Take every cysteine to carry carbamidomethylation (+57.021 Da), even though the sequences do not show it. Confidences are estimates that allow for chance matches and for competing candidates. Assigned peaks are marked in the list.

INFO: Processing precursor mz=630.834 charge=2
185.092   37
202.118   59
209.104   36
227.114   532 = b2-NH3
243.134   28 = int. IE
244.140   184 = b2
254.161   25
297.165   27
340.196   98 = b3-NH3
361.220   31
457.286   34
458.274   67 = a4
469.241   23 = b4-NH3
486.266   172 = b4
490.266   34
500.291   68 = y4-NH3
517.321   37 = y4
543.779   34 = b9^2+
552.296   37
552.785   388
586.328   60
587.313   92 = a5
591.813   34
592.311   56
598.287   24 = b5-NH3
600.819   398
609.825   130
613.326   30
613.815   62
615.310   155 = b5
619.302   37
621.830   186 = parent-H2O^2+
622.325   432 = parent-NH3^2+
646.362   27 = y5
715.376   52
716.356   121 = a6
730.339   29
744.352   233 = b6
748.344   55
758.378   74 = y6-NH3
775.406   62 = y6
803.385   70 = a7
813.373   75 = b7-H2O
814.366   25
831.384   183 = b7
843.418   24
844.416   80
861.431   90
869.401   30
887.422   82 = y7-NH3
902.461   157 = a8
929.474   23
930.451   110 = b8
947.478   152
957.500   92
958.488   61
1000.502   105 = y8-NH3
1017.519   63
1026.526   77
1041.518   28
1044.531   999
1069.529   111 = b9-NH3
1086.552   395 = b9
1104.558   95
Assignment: SRIEEESVRR
Conf.: probable
PTMs: none
Formula: C50H89N19O19
Calculated mass: 1259.6582 Da
Bonds covered: 7 of 9
Source protein: C2 domain-containing protein (LMXM_14_1440, E9APZ2)
Residues: 940-949
Organism: Leishmania mexicana
Measured neutral mass: 1259.653 Da

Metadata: Material from Leishmania mexicana MHOM/GT/2001/U1103 was analysed. Sample details: strain: MHOM/GT/2001/U1103 Cas9 T7; material: flagellar skeletons (axonemes) of promastigotes; genotype: parental (Cas9 T7); extract: detergent- and salt-insoluble flagellar skeleton fraction. Protease for the digest: trypsin. Instrument used: Q Exactive. Fragmentation used: HCD.